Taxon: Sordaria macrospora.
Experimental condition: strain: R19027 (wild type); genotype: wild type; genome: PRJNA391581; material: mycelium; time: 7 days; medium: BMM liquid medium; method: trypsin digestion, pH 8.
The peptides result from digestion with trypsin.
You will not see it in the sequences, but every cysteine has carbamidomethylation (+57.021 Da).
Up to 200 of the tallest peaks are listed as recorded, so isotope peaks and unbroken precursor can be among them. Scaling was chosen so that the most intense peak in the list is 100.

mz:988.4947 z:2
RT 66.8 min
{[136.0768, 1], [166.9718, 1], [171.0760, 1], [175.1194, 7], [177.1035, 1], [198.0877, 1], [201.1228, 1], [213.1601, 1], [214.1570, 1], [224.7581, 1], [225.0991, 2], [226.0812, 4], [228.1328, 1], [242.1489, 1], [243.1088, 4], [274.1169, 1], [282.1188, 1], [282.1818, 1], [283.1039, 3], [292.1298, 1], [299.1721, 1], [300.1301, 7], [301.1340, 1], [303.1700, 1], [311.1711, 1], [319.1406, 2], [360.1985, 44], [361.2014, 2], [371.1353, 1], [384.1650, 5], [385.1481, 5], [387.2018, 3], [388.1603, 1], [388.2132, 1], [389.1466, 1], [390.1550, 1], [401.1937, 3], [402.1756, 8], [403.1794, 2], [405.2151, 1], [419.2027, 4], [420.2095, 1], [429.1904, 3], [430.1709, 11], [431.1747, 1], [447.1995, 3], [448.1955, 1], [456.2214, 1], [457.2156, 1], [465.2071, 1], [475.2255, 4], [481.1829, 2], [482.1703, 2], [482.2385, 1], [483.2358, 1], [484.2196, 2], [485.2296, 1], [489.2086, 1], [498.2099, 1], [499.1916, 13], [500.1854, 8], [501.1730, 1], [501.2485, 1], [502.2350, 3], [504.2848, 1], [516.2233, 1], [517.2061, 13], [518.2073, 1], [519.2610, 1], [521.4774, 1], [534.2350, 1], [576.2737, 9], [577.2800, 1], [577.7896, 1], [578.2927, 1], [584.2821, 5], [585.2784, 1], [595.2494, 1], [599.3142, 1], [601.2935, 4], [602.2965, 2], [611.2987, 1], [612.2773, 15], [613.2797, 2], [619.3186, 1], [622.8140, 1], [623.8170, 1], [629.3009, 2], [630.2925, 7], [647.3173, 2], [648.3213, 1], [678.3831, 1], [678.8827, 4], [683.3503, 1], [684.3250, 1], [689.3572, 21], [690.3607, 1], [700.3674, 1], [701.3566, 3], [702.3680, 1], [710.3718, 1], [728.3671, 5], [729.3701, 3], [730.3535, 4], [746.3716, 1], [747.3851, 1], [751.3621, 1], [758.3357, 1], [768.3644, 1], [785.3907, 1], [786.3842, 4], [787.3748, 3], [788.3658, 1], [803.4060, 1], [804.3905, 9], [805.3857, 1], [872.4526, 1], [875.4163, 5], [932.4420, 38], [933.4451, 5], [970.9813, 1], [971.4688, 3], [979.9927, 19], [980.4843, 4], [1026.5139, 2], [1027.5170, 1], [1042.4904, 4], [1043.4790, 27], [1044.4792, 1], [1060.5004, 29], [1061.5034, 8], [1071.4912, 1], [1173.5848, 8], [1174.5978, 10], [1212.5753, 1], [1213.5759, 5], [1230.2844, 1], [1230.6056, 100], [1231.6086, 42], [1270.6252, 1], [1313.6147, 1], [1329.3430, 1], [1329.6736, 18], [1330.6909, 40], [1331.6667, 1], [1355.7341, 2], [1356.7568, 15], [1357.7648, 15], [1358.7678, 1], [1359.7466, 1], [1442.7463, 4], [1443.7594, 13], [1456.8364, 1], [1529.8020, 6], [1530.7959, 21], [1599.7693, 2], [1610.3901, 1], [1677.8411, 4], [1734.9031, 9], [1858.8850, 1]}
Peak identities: y1 (175.1194), int. SL (201.1228), int. LV (213.1601), int. IQ-CO (214.1570), b2-H2O (225.0991), b2-NH3 (226.0812), int. IQ (242.1489), b2 (243.1088), int. GFS-H2O (274.1169), b3-H2O (282.1188), b3-NH3 (283.1039), int. GFS (292.1298), int. GIQ (299.1721), b3 (300.1301), b3 M+1 (301.1340), int. NGF (319.1406), y3 (360.1985), y3 M+1 (361.2014), int. GFSL (405.2151), a4 (419.2027), a4 M+1 (420.2095), b4-H2O (429.1904), b4-NH3 (430.1709), b4-NH3 M+1 (431.1747), b4 (447.1995), y4-H2O (457.2156), y4 (475.2255), b5-H2O (516.2233), b5-NH3 (517.2061), b5-NH3 M+1 (518.2073), b5 (534.2350), y5 (576.2737), y5 M+1 (577.2800), y11-H2O^2 (578.2927), a6 (619.3186), b6-H2O (629.3009), b6-NH3 (630.2925), b6 (647.3173), b6 M+1 (648.3213), y6 (689.3572), y6 M+1 (690.3607), b7-H2O (728.3671), b7-H2O M+1 (729.3701), b8-H2O (785.3907), b8-NH3 (786.3842), b8 (803.4060), y7 (804.3905), y8 (875.4163), y9 (932.4420), y9 M+1 (933.4451), y10-H2O (1042.4904), y10-NH3 (1043.4790), y10-NH3 M+1 (1044.4792), y10 (1060.5004), y10 M+1 (1061.5034), y11 (1173.5848), y11 M+1 (1174.5978), y12-NH3 (1213.5759), y12 (1230.6056), y12 M+1 (1231.6086), y13 (1329.6736), y14 (1442.7463), y15 (1529.8020), b16-NH3 (1599.7693)
Ranking: {"QNGFSLVGIQGADITDGQR": 0.99}
Modifications: none
Chemical formula: C83H134N26O30
Share of listed intensity explained: 63%
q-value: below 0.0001
Taxon: Sordaria macrospora